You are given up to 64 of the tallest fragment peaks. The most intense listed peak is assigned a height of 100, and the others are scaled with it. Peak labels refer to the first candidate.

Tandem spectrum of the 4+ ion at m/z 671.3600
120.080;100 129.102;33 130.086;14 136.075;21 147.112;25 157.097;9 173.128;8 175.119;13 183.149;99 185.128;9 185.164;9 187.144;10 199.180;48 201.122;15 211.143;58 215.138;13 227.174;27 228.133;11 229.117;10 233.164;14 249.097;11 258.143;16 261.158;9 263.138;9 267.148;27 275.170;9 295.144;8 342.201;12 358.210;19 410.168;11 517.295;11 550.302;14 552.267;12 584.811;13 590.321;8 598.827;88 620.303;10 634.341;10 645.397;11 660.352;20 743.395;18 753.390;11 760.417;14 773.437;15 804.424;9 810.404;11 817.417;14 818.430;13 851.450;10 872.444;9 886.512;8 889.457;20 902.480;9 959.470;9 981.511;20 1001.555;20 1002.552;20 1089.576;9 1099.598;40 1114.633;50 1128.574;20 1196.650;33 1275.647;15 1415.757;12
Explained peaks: F immonium at 120.080 | y1-H2O at 129.102 | y1-NH3 at 130.086 | y1 at 147.112 | a2 at 183.149 | internal-LA at 185.128 | internal-DL-CO at 201.122 | b2 at 211.143 | internal-LN at 228.133 | internal-DL at 229.117 | internal-LF-CO at 233.164 | y2-NH3 at 258.143 | internal-LF at 261.158 | internal-FF-CO at 267.148 | y2 at 275.170 | internal-FF at 295.144 | b3 at 358.210 | internal-FFD at 410.168 | y4 at 517.295 | y9 2+ at 550.302 | internal-PPLED at 552.267 | b10 2+ at 584.811 | y10-NH3 2+ at 590.321 | y10 2+ at 598.827 | b5 at 620.303 | b11 2+ at 634.341 | y5 at 645.397 | b13 2+ at 743.395 | y6 at 760.417 | b7 at 804.424 | y14-NH3 2+ at 817.417 | y7-NH3 at 872.444 | y7 at 889.457 | y8 at 1002.552 | y9 at 1099.598 | y10 at 1196.650
Interpretation: PLFFDLALNHVAFPPLEDKLEQK as its M+1 isotope (confidence 0.90)
Modifications: none
Formula: C128H193N29O34
Monoisotopic mass: 2680.4265 Da
Intensity explained: 66%
Bond coverage: 15 of 22
From protein: Signal recognition particle subunit SRP68 (SRP68, Q9UHB9)
Species: Homo sapiens

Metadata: The sample is from Homo sapiens. The sample: run type: fraction series; strain: HEK293; material: cells; dose: 1 mg peptide; fraction: 02. Proteins were digested with trypsin. Tandem mass spectra were obtained by HCD.